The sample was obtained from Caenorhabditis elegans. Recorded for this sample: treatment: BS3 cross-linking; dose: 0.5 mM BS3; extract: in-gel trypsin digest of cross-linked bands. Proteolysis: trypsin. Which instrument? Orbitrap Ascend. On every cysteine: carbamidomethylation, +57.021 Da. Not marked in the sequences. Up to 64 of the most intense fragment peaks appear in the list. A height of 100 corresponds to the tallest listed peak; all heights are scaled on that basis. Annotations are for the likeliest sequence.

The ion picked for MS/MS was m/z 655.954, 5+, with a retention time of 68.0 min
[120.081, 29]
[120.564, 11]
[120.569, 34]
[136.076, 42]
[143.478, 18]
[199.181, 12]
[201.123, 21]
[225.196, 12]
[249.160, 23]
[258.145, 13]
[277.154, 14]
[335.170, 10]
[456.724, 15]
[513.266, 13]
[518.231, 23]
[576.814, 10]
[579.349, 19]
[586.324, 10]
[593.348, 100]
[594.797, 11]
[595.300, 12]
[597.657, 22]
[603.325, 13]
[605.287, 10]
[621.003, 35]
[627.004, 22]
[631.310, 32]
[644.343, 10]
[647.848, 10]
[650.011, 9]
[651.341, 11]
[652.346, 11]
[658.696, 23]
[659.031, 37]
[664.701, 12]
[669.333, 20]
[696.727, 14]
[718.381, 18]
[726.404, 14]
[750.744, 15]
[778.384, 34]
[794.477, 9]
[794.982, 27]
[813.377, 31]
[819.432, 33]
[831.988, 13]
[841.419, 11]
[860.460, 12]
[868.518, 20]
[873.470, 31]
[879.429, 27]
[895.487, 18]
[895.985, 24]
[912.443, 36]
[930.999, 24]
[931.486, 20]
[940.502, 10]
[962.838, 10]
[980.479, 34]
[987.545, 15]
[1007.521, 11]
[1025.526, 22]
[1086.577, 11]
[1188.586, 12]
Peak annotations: no assignments
Leading candidate: none found
Precursor neutral mass: 3274.734 Da